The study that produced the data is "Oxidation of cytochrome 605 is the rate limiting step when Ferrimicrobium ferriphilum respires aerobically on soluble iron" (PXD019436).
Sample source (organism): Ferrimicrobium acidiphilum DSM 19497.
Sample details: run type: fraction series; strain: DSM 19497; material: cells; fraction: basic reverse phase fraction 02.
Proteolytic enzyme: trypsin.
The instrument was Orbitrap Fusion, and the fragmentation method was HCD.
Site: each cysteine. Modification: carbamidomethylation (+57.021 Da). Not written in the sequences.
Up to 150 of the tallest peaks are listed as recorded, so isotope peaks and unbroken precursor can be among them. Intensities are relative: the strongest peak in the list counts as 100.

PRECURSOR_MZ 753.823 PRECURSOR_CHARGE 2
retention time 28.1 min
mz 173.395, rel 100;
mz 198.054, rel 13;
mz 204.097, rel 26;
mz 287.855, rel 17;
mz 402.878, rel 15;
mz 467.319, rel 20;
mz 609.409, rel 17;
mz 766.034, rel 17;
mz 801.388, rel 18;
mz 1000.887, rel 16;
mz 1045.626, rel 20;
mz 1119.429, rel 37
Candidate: EEM(+15.99)SGVGGPSGDLANA (prob. 55%)
Fragment ions:
b(12) 1119.429
y(2) 204.097
y(9) 801.388